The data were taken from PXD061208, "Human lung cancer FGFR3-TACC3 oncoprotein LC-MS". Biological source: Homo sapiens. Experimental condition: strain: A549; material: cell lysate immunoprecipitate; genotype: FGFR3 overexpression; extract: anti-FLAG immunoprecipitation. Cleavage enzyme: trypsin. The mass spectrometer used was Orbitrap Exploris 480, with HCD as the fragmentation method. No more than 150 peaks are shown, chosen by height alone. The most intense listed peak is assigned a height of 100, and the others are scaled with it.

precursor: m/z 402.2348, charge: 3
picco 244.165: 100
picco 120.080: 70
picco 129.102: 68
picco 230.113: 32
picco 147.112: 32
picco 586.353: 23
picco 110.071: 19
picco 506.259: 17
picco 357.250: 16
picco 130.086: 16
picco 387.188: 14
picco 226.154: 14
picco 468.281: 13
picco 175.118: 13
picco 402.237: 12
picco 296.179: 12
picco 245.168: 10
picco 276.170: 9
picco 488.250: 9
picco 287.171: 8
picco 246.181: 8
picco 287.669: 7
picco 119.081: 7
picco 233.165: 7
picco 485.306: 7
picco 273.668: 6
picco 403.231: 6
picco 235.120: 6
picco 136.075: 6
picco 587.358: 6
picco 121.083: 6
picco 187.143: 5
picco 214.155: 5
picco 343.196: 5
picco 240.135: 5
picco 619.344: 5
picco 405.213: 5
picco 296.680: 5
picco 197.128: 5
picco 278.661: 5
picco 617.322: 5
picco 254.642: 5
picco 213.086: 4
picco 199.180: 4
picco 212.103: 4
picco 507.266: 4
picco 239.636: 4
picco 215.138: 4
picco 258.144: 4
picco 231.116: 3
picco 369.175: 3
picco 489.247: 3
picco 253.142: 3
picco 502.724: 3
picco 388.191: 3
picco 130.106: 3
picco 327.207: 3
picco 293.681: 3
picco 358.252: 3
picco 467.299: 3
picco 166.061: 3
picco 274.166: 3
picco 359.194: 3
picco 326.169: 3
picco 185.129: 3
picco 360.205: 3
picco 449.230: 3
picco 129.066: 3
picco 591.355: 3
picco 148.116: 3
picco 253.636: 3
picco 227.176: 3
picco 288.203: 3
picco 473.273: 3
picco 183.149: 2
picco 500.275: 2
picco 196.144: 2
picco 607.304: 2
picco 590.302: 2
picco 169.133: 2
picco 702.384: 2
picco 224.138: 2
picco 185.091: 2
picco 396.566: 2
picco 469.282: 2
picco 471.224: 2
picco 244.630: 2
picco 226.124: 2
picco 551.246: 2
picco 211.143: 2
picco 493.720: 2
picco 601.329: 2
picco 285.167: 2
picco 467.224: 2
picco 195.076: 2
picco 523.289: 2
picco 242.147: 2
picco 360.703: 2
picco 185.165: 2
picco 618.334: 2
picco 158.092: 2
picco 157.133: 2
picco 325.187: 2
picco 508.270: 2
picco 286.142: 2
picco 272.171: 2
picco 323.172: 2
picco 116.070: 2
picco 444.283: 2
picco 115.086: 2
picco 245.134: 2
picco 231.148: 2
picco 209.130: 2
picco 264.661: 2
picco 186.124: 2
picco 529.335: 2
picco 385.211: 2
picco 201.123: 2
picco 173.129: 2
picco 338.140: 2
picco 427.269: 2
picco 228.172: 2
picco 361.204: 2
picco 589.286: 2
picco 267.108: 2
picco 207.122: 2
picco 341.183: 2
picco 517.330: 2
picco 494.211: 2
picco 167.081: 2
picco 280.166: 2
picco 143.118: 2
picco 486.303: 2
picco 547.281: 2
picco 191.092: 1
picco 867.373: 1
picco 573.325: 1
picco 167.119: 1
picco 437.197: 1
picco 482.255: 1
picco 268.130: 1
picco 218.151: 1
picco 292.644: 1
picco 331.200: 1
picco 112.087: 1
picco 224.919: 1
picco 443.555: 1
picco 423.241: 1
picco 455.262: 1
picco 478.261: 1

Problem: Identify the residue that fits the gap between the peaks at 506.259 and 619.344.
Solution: Observed 113.085, residue mass 113.084, matched to leucine or isoleucine (L/I).

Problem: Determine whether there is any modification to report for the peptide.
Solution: No.

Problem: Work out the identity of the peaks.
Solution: 147.112 is y1; 244.165 is y2; 357.250 is y3; 485.306 is y4; 586.353 is y5; 293.681 is y5++; 276.170 is b2; 405.213 is b3; 506.259 is b4; 253.636 is b4++; 619.344 is b5; 129.102 is y1-H2O; 130.086 is y1-NH3; 226.154 is y2-H2O; 467.299 is y4-H2O; 468.281 is y4-NH3; 285.167 is y5-NH3++; 488.250 is b4-H2O; 244.630 is b4-H2O++; 601.329 is b5-H2O; 702.384 is b6-H2O; 478.261 is a4; 402.237 is precursor+++; 183.149 is internal IP-CO; 187.143 is internal TI-CO; 197.128 is internal TI-H2O; 211.143 is internal IP; 212.103 is internal TQ-H2O; 214.155 is internal QI-CO; 215.138 is internal TI; 230.113 is internal TQ; 240.135 is internal KE-H2O; 242.147 is internal QI; 258.144 is internal KE; 325.187 is internal ITQ-H2O; 341.183 is internal KET-H2O; 343.196 is internal ITQ; 359.194 is internal KET; 120.080 is imm(F); 121.083 is imm(F) 13C; 130.106 is y1-H2O 13C; 148.116 is y1 13C; 231.116 is internal TQ 13C; 245.168 is y2 13C; 358.252 is y3 13C; 469.282 is y4-NH3 13C; 507.266 is b4 13C; 508.270 is b4 13C2; 587.358 is y5 13C

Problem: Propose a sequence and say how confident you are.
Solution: FKETITQIPK
Conf.: almost certain